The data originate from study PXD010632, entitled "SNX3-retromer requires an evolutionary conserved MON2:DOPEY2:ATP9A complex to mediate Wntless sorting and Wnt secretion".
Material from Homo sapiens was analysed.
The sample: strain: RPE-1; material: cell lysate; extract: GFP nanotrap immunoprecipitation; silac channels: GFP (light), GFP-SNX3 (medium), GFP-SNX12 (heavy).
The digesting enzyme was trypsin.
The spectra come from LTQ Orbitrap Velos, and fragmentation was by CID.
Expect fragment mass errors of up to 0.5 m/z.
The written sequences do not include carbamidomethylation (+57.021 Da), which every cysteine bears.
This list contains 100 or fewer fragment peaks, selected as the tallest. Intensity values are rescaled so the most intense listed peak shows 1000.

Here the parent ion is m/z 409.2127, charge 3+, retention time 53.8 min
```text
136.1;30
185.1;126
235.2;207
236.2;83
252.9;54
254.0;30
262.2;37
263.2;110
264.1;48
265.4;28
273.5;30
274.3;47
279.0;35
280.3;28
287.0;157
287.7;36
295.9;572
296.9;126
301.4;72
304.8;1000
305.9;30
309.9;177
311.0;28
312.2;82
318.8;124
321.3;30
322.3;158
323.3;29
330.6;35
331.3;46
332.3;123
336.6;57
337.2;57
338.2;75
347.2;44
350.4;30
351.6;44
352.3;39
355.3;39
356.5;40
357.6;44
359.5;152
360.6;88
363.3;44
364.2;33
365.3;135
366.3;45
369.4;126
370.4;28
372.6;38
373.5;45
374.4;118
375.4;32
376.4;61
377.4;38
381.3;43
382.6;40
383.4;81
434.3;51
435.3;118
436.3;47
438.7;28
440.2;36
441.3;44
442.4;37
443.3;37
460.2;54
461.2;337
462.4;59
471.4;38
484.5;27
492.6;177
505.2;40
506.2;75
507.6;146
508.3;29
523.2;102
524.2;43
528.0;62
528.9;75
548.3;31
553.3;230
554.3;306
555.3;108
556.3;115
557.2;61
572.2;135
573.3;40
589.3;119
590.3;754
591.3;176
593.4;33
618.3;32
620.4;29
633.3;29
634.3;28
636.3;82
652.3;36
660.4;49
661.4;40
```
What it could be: {"GLHQSIEEFR(+10.01)": "very high"}
Molecular formula: C47[13C]6H82N12[15N]4O17
Precursor mass error: +2.9 ppm
Matched intensity: 32%
Cleavages seen: 5 of 9
Species: Homo sapiens
Labelled peaks: 185.1 y1; 332.3 y2; 461.2 y3; 590.3 y4; 295.9 y4^2; 523.2 b5; 636.3 b6; 318.8 b6^2; 383.4 b7^2; 572.2 y4-H2O; 309.9 b6-H2O^2; 374.4 b7-H2O^2; 462.4 y3+i; 524.2 b5+i; 591.3 y4+i